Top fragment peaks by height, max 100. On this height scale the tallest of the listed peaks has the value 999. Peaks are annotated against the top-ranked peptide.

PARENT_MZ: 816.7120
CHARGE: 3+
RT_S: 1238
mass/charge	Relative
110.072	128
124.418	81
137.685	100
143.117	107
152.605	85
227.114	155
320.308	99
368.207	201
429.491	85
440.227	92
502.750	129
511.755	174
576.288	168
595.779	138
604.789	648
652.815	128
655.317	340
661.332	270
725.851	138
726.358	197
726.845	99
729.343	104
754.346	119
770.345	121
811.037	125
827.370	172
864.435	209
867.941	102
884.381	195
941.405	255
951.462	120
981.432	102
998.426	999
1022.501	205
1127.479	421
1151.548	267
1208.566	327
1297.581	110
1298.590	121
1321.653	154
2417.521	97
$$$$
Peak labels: Imm-H 110.072 | y2 227.114 | b3 368.207 | y4 440.227 | b10-H2O++ 502.750 | b10++ 511.755 | b12-H2O++ 595.779 | b12++ 604.789 | b13-NH3++ 652.815 | y7 655.317 | b13++ 661.332 | b14++ 725.851 | b14++ iso1 726.358 | y8 770.345 | precursor-NH3+++ 811.037 | y9 827.370 | b8 864.435 | y10 884.381 | y11 941.405 | b9 951.462 | y12 998.426 | b10 1022.501 | y13 1127.479 | b11 1151.548 | b12 1208.566 | y15 1297.581 | y15 iso1 1298.590 | b13 1321.653
Matches:
  NPRPPSSQSAEGLEGGGGN(+0.98)GSANVHA, probability 98%
Modifications: deamidation on N19; Molecular formula: C98H154N34O40; Mass error: +3.3 ppm; Backbone bonds with an ion: 15 of 25; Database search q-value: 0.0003; Protein: Polycystin-2 (Pkd2, O35245); Residues: 941-966; Measured neutral mass: 2447.114 Da; Residues the ladder does not order: N1-R3, P4-Q8, G20-A22, N23-V24, H25-A26

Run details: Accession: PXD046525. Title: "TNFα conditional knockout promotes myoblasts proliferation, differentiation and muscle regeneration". Origin (species): Mus musculus. Sample conditions: material: primary myoblasts; genotype: floxed control (Tnf flox); time: 2 days differentiation; extract: cytoplasmic protein fraction. Protein digestion was performed with trypsin. Run on Orbitrap Exploris 480, fragmented with HCD.